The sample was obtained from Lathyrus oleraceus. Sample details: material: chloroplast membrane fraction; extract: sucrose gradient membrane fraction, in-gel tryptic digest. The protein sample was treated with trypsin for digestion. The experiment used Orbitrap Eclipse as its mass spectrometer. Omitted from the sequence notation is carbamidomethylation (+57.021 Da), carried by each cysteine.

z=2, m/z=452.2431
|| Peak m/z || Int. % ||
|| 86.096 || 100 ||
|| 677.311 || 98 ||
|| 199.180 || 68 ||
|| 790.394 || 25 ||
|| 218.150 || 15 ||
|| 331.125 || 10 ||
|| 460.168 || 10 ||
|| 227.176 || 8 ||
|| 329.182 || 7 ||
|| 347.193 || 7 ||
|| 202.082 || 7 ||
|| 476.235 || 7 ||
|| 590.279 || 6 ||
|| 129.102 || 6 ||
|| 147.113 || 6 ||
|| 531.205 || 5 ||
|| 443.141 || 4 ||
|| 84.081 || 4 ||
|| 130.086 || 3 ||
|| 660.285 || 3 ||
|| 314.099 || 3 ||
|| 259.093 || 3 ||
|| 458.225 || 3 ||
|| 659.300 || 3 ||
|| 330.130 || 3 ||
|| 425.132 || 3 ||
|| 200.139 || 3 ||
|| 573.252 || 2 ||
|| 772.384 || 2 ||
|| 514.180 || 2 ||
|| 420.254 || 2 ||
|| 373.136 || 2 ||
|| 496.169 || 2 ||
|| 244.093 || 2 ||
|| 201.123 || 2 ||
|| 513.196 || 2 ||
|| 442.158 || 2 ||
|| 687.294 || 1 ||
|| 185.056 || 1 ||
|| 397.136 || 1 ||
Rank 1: IISNEEAK
ID confidence: firm, 99%
Mods: none
Theoretical neutral mass: 902.4709 Da
Explained intensity: 94%
Cleavages seen: 7 of 7
From protein: NAD(P)-binding domain-containing protein (KIW84_075688, A0A9D4ZZT6)
Location: 157-164
Measured neutral mass: 902.472 Da
Order not fixed by the main ion series: none
Fragment annotation: 84.08 is imm. K-17, 86.10 is imm. L/I, 129.10 is y1-18, 130.09 is y1-17, 147.11 is y1, 199.18 is a2, 200.14 is y2-18, 201.12 is y2-17, 202.08 is internal-SN, 218.15 is y2, 227.18 is b2, 244.09 is internal-NE, 259.09 is internal-EE, 329.18 is y3-18, 330.13 is internal-EEA, 331.13 is internal-SNE, 347.19 is y3, 373.14 is internal-NEE, 458.23 is y4-18, 460.17 is internal-SNEE, 476.24 is y4, 573.25 is y5-17, 590.28 is y5, 659.30 is y6-18, 660.29 is y6-17, 677.31 is y6, 772.38 is y7-18, 790.39 is y7